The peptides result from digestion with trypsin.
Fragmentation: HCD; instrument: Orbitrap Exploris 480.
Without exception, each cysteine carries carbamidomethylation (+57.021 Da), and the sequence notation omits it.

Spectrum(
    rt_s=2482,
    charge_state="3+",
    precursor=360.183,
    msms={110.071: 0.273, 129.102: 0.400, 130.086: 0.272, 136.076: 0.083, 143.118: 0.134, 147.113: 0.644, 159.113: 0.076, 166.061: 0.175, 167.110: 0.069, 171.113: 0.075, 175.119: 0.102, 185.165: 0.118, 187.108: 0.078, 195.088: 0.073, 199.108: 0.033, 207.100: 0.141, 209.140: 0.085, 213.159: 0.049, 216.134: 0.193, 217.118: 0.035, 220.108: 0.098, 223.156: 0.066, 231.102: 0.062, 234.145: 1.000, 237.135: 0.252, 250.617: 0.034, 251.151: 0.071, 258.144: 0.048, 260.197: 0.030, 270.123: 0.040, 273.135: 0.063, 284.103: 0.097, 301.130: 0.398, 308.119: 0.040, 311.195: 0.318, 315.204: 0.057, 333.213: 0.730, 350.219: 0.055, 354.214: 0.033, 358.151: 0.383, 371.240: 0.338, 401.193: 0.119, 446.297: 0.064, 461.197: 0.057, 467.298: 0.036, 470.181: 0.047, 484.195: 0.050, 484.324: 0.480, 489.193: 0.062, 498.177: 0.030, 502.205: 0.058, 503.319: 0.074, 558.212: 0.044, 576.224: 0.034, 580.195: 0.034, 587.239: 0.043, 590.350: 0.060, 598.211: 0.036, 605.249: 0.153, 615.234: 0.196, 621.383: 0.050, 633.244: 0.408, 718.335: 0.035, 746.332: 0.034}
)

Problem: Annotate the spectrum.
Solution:
- 110.071: Imm-H
- 129.102: y1-18
- 130.086: y1-17
- 136.076: Imm-Y
- 143.118: internal-GI-28
- 147.113: y1
- 159.113: internal-VS-28
- 167.110: y3(2+)
- 171.113: internal-GI
- 185.165: internal-IV-28
- 187.108: internal-VS
- 195.088: internal-HG
- 213.159: internal-IV
- 216.134: y2-18
- 217.118: y2-17
- 234.145: y2
- 258.144: internal-SGI
- 273.135: a2
- 301.130: b2
- 308.119: b6-18(2+)
- 315.204: y3-18
- 333.213: y3
- 358.151: b3
- 446.297: y4
- 461.197: a4
- 489.193: b4
- 503.319: y5
- 558.212: b5-18
- 576.224: b5
- 590.350: y6
- 605.249: a6
- 615.234: b6-18
- 633.244: b6
- 718.335: a7
- 746.332: b7

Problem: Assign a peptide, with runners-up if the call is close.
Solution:
* YHGMSGIVSK: almost certain

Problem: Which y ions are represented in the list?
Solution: y1, y2, y3, y4, y5 and y6.